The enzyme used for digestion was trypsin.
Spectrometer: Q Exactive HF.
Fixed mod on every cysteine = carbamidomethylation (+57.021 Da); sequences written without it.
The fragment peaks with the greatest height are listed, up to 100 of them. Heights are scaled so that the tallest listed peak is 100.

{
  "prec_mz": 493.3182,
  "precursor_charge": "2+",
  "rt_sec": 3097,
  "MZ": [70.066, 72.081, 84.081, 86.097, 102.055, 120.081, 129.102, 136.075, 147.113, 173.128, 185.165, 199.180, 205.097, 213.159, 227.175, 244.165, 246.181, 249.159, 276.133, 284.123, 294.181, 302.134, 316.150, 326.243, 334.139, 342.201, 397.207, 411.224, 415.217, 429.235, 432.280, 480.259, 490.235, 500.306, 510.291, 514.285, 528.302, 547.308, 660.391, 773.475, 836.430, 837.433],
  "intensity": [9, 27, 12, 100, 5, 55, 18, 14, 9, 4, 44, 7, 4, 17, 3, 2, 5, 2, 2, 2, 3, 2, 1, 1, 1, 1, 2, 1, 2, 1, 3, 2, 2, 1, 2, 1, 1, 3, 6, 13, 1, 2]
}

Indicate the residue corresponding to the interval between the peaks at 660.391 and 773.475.
Gap of 113.084 observed, consistent with residue mass 113.084 for leucine or isoleucine (L/I).

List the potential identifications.
LVLLDSVVK (confidence 0.99)

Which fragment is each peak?
72.081 -> immonium V, 84.081 -> immonium K-NH3, 86.097 -> immonium L/I, 129.102 -> y1-H2O, 147.113 -> y1, 185.165 -> a2, 199.180 -> internal LL-CO, 213.159 -> b2, 227.175 -> internal LL, 246.181 -> y2, 284.123 -> internal DSV-H2O, 302.134 -> internal DSV, 316.150 -> internal LDS, 326.243 -> b3, 342.201 -> internal LLD, 415.217 -> internal LDSV, 429.235 -> internal LLDS, 432.280 -> y4, 547.308 -> y5, 660.391 -> y6, 773.475 -> y7